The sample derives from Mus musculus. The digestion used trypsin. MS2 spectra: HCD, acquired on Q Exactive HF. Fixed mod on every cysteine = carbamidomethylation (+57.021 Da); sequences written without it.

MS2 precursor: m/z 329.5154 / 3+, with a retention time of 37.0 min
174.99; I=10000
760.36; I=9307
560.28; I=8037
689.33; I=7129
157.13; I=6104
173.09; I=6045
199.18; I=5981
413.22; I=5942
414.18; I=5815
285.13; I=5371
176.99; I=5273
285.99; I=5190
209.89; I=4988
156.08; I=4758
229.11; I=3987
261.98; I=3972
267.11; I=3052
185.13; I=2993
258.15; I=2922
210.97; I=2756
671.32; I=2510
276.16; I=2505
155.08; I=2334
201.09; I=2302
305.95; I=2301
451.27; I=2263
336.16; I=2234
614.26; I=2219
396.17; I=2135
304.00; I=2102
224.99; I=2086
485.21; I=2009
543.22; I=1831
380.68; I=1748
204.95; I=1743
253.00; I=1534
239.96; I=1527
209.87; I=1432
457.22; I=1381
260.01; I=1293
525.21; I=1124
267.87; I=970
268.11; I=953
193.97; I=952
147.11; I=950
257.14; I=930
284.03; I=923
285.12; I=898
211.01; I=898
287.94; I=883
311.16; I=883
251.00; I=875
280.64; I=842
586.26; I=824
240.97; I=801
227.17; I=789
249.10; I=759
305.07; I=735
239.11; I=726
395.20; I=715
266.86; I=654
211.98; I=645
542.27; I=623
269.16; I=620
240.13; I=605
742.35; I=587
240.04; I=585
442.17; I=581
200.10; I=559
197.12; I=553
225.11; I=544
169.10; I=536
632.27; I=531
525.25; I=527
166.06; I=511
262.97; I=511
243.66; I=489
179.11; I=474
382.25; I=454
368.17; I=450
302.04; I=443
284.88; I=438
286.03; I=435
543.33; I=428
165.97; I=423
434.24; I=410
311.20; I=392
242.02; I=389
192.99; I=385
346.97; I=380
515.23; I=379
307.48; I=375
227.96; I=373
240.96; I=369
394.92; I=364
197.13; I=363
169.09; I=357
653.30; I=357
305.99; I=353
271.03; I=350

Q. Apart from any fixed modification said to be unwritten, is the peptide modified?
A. No, none.

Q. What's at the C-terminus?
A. Lysine, i.e. K.

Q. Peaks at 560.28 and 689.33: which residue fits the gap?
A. A residue mass of 129.04, that of glutamate (E), matches the observed gap of 129.05.

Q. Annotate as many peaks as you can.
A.
147.11: y1 +K
276.16: y2 +E
413.22: y3 +H
560.28: y4 +F
280.64: y4 2+
689.33: y5 +E
760.36: y6 +A
380.68: y6 2+
227.17: b2 +IL
258.15: y2-H2O
395.20: y3-H2O
542.27: y4-H2O
671.32: y5-H2O
336.16: y5-H2O 2+
742.35: y6-H2O
199.18: a2
396.17: internal EFH-H2O
414.18: internal EFH
485.21: internal AEFH
543.22: internal EFHE

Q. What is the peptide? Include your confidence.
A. ILAEFHEK (almost certain, 99%)

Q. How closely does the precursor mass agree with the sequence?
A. A theoretical m/z of 329.5150 puts the error at +1.1 ppm.

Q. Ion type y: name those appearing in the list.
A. y1, y2, y3, y4, y5 and y6.